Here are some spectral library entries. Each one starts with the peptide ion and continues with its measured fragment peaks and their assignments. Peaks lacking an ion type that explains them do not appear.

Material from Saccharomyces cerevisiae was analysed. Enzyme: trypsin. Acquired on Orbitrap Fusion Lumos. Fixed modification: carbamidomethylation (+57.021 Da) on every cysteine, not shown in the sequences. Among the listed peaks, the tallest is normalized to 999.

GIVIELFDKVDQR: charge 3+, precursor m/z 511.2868
171.113  215 b(2)
175.119  43 y(1)
185.165  351 int IV-CO
213.160  163 int IV
215.139  141 int IE-CO
225.123  14 int IE-H2O
233.165  33 int LF-CO
243.134  206 int IE
244.129  30 int DK
261.160  15 int LF
263.103  16 int FD
270.181  160 b(3)
285.167  21 y(2)-H2O
286.151  32 y(2)-NH3
303.177  999 y(2)
323.188  28 y(5)++
342.202  182 int VIE
343.197  13 int DKV
356.218  67 int IEL
376.187  21 int LFD
380.701  34 y(6)++
383.265  10 b(4)
390.202  15 int ELF
391.198  18 int FDK
418.205  108 y(3)
454.235  170 y(7)++
455.287  48 int IVIE
458.225  25 int DKVD
503.286  13 int IELF
504.283  10 int LFDK
505.229  27 int ELFD
505.285  12 precursor-H2O+++
517.273  162 y(4)
566.293  217 y(9)-H2O++
575.299  644 y(9)++
622.835  15 y(10)-H2O++
631.841  774 y(10)++
645.368  276 y(5)
672.370  12 y(11)-H2O++
672.868  15 y(11)-NH3++
681.375  905 y(11)++
743.368  15 y(6)-NH3
760.394  369 y(6)
890.437  15 y(7)-NH3
907.463  495 y(7)
1003.523  14 y(8)-NH3
1020.546  281 y(8)
1131.578  38 y(9)-H2O
1149.589  308 y(9)
1262.673  12 y(10)
Reliability: 99%